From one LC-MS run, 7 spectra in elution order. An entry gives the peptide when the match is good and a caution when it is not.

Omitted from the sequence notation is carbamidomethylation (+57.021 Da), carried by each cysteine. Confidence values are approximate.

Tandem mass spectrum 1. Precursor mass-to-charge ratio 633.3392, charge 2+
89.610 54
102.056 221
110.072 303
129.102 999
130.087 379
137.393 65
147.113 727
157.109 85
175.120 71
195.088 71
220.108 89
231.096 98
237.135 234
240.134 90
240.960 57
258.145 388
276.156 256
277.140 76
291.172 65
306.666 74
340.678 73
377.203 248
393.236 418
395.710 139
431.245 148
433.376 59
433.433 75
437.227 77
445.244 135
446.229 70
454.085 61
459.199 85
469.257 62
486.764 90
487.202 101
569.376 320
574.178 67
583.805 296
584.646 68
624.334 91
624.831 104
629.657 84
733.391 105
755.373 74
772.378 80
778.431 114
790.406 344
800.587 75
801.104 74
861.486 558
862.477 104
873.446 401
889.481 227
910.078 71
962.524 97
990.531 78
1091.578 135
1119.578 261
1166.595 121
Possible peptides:
1. VHRPGWGVTEK - 0.99
Matched intensity: 73%
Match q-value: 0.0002
Protein match: SLC30A5_7 (MEDL_24828, A0A8S3RVP8)
Fragment assignments: 102.056 immonium E | 110.072 immonium H | 129.102 y1-H2O | 130.087 y1-NH3 | 147.113 y1 | 231.096 TE internal | 237.135 b2 | 258.145 y2-H2O | 276.156 y2 | 377.203 y3 | 393.236 b3 | 395.710 b7²⁺ | 437.227 y8²⁺ | 445.244 b8²⁺ | 486.764 b9-H2O²⁺ | 583.805 y10²⁺ | 624.334 precursor-H2O²⁺ | 624.831 precursor-NH3²⁺ | 733.391 b6 | 790.406 b7 | 861.486 a8 | 873.446 y8 | 889.481 b8 | 990.531 b9 | 1091.578 a10 | 1119.578 b10 | 1166.595 y10

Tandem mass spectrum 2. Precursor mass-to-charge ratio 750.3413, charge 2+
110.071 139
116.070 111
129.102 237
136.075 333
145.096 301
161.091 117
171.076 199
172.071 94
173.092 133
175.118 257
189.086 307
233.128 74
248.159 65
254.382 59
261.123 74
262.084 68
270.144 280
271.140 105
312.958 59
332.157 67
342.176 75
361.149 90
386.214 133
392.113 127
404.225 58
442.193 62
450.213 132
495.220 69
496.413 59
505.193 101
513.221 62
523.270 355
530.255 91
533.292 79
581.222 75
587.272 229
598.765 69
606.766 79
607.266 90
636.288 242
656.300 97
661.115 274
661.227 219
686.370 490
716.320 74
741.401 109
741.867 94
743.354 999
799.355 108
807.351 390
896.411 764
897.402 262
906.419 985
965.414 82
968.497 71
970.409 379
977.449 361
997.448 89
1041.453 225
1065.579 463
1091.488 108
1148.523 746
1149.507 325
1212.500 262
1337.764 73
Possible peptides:
1. STVGNAYGYHQM(ox)R - 0.99
Matched intensity: 56%
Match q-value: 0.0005
Protein match: Uncharacterized protein (MEDL_22038, A0A8S3RGU2)
Fragment assignments: 110.071 immonium H | 136.075 immonium Y | 161.091 a2 | 171.076 b2-H2O | 175.118 y1 | 189.086 b2 | 270.144 b3-H2O | 271.140 VGN internal | 342.176 VGNA internal | 386.214 y3-CH4SO | 442.193 b5-NH3 | 450.213 y3 | 513.221 b6-NH3 | 523.270 y4-CH4SO | 530.255 b6 | 587.272 y4 | 606.766 y10²⁺ | 607.266 y10²⁺+i | 656.300 y11²⁺ | 743.354 y6-CH4SO | 807.351 y6 | 906.419 y7-CH4SO | 970.409 y7 | 977.449 y8-CH4SO | 1041.453 y8 | 1148.523 y10-CH4SO | 1212.500 y10

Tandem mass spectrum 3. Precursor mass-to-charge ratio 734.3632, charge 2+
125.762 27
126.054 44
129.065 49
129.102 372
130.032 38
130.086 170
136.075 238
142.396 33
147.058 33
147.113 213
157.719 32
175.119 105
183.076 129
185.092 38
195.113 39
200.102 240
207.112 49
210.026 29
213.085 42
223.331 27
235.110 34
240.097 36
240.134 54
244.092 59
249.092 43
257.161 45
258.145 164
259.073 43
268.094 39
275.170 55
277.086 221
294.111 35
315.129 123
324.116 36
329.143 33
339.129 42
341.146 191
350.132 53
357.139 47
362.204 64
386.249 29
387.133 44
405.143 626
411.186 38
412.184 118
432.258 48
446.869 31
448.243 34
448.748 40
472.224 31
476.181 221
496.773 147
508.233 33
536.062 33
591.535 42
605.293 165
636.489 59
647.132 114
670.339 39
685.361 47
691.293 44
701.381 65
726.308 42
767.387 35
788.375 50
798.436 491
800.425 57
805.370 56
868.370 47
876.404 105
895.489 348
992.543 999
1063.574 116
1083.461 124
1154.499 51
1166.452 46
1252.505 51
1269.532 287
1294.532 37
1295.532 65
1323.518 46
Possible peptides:
1. M(ox)EQAPPPPTDQIK - 0.60
2. M(ox)EQAPPPPTDIQK - 0.40
The peaks leave doubt about the order of one residue pair.
Fragment assignments under the best match: 129.102 y1-H2O | 130.086 y1-NH3 | 147.113 y1 | 195.113 PP internal | 200.102 QA internal | 213.085 b2-CH4SO | 244.092 DQ internal | 249.092 a2 | 259.073 b2-H2O | 277.086 b2 | 329.143 EQA internal | 341.146 b3-CH4SO | 387.133 b3-H2O | 405.143 b3 | 411.186 PPTD internal | 412.184 b4-CH4SO | 448.243 y8²⁺ | 476.181 b4 | 496.773 y9²⁺ | 605.293 PPPPTD internal | 701.381 y6 | 798.436 y7 | 895.489 y8 | 992.543 y9 | 1063.574 y10

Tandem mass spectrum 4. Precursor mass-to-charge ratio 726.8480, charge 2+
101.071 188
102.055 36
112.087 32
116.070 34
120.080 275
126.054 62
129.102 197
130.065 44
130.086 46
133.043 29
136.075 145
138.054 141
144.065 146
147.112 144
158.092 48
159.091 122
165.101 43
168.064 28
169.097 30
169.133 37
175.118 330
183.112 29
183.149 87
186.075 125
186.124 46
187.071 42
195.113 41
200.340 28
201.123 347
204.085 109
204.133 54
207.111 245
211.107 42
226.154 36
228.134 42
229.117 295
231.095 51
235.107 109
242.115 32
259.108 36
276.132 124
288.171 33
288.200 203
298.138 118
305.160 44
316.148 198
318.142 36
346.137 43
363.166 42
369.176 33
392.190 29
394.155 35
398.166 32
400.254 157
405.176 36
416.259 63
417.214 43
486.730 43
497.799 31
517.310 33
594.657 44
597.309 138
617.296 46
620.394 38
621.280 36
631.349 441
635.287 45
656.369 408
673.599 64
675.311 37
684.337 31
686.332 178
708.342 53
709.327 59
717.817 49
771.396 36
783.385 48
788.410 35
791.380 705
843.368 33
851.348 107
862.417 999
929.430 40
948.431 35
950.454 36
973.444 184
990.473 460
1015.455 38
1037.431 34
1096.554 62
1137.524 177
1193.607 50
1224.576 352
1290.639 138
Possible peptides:
1. VESFQACGGTGAIR - 0.99
Matched intensity: 57%
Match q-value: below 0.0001
Protein match: aspartate transaminase (MEDL_51189, A0A8S3U0D9)
Fragment assignments: 101.071 immonium Q | 102.055 immonium E | 112.087 immonium R-NH3 | 120.080 immonium F | 133.043 immonium C(cam) | 158.092 y1-NH3 | 175.118 y1 | 201.123 a2 | 207.111 SF-CO internal | 211.107 b2-H2O | 229.117 b2 | 235.107 SF internal | 276.132 FQ internal | 288.200 y2 | 298.138 b3-H2O | 316.148 b3 | 363.166 SFQ internal | 416.259 y4 | 486.730 y10-H2O²⁺ | 517.310 y5 | 631.349 y7 | 791.380 y8 | 862.417 y9 | 973.444 y10-NH3 | 990.473 y10 | 1037.431 b10 | 1224.576 y12

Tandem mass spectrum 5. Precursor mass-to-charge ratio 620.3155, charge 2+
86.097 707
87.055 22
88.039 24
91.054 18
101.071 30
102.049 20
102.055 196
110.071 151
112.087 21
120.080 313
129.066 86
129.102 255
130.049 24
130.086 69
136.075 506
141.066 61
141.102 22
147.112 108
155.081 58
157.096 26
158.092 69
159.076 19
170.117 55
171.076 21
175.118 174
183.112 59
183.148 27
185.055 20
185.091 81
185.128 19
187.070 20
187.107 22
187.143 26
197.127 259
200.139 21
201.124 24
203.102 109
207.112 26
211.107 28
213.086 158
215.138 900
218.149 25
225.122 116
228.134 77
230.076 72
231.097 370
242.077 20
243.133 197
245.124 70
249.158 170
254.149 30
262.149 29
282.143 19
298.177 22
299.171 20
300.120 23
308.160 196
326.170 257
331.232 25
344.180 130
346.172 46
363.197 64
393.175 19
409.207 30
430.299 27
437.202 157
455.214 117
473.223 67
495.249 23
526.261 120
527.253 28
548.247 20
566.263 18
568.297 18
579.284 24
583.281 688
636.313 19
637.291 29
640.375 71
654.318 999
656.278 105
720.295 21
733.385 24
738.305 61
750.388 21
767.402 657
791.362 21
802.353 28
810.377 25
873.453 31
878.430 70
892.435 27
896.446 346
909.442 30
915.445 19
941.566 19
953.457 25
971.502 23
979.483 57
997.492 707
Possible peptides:
1. EITELAGYTSR - 0.99
Matched intensity: 70%
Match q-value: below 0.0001
Protein match: ABCD2 (MEDL_32465, A0A8S3SJM0)
Fragment assignments: 86.097 immonium L/I | 101.071 AG-CO internal | 102.055 a1 | 112.087 immonium R-NH3 | 129.066 AG internal | 136.075 immonium Y | 158.092 y1-NH3 | 175.118 y1 | 185.128 LA internal | 203.102 TE-CO internal | 213.086 TE-H2O internal | 215.138 a2 | 225.122 b2-H2O | 231.097 TE internal | 243.133 b2 | 245.124 y2-NH3 | 262.149 y2 | 326.170 b3-H2O | 344.180 b3 | 346.172 y3-NH3 | 363.197 y3 | 393.175 AGYT internal | 455.214 b4-H2O | 473.223 b4 | 526.261 y4 | 568.297 b5-H2O | 583.281 y5 | 636.313 y6-H2O | 637.291 y6-NH3 | 654.318 y6 | 767.402 y7 | 878.430 y8-H2O | 896.446 y8 | 979.483 y9-H2O | 997.492 y9

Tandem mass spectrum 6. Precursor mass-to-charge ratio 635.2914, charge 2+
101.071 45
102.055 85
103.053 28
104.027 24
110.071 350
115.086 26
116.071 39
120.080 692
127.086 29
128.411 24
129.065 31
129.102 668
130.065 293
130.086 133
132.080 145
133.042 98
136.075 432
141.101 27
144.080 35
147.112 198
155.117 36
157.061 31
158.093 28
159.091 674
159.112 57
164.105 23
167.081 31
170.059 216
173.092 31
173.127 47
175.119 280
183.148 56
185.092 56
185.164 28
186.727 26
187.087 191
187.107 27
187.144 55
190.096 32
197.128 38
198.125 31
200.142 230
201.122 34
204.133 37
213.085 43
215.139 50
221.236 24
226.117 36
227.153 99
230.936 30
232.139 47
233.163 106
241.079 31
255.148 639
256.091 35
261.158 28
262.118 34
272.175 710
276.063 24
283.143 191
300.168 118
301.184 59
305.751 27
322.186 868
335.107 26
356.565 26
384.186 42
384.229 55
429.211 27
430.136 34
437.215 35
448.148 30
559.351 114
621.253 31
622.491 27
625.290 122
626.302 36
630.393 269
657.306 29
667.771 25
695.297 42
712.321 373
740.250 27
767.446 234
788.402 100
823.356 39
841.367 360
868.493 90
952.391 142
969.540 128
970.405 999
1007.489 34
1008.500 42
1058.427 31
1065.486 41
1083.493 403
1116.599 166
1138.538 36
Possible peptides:
1. WLEESSTDFR - 0.99
Matched intensity: 46%
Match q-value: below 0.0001
Protein match: S-adenosyl-L-methionine-dependent tRNA 4-demethylwyosine synthase TYW1 (MEDL_14541, A0A8S3QYB8)
Fragment assignments: 102.055 immonium E | 120.080 immonium F | 158.093 y1-NH3 | 159.091 immonium W | 175.119 y1 | 272.175 a2 | 300.168 b2 | 322.186 y2 | 429.211 b3 | 437.215 y3 | 625.290 y5 | 695.297 y6-NH3 | 712.321 y6 | 823.356 y7-H2O | 841.367 y7 | 952.391 y8-H2O | 970.405 y8 | 1065.486 y9-H2O | 1083.493 y9

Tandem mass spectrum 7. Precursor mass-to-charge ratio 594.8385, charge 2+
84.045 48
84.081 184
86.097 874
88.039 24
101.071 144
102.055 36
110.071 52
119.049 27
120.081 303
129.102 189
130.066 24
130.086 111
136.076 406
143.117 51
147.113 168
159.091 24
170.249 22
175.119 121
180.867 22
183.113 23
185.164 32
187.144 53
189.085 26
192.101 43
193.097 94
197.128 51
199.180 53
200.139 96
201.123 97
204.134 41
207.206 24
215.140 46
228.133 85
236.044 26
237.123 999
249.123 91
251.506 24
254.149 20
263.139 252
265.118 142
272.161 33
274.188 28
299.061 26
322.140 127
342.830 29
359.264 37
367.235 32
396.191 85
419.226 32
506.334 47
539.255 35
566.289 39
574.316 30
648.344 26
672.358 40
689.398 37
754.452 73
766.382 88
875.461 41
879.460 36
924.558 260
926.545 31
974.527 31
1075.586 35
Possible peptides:
1. TYGITFFLVK - 0.99
Matched intensity: 67%
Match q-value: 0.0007
Protein match: TLN (MEDL_3174, A0A8S3Q0V7)
Fragment assignments: 84.081 immonium K-NH3 | 86.097 immonium L/I | 120.081 immonium F | 129.102 y1-H2O | 130.086 y1-NH3 | 136.076 immonium Y | 147.113 y1 | 187.144 IT-CO internal | 197.128 IT-H2O internal | 215.140 IT internal | 237.123 a2 | 249.123 TF internal | 254.149 GIT-H2O internal | 265.118 b2 | 272.161 GIT internal | 322.140 b3 | 359.264 y3 | 396.191 TFF internal | 419.226 GITF internal | 506.334 y4 | 754.452 y6 | 924.558 y8

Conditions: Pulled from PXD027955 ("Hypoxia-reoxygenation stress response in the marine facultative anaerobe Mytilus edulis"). Material from Mytilus edulis was analysed. The proteins were cleaved with trypsin. Note that the instrument was Q Exactive.